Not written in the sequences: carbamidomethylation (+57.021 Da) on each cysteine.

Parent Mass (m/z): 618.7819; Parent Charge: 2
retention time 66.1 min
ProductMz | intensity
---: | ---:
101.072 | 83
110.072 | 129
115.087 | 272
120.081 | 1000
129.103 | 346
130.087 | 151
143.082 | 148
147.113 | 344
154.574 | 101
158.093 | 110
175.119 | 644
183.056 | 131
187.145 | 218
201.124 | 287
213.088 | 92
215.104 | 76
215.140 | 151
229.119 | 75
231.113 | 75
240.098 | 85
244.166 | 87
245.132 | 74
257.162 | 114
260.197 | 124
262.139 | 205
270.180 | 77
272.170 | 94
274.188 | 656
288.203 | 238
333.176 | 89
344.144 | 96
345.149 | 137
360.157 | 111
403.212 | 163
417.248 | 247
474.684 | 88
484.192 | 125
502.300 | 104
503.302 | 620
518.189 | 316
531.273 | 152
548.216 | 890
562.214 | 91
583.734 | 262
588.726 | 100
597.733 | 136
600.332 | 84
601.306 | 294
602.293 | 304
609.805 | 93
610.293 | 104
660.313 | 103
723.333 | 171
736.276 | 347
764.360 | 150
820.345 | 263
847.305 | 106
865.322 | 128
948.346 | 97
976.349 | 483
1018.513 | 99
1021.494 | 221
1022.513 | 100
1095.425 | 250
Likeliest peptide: VGLM(ox)CEGAPMR
P(correct): 0.90
Not ruled out: n/a
Formula: C49H85N15O16S3
Explained intensity: 15%
Bonds covered: 6 of 10
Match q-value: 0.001
Protein: Aminomethyltransferase, mitochondrial (AMT, P48728)
Protein positions: 321-331
Neutral mass: 1235.549 Da
Stretches of unproven order: V1-L3, G7-A8, P9-M10
Ions assigned: 175.119: y1+ | 129.103: a2+ | 820.345: y7+ | 403.212: y3+ | 531.273: y5+ | 484.192: y8++ | 158.093: y1-NH3+ | 660.313: y6+ | 270.180: b3+

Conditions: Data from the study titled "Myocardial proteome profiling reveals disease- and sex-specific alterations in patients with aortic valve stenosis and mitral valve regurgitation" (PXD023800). Material from Homo sapiens was analysed. Sample conditions: run type: pooled QC; method: Q Exactive HF-X, label-free data-dependent acquisition, unfractionated. Protease: trypsin. Fragmented by HCD.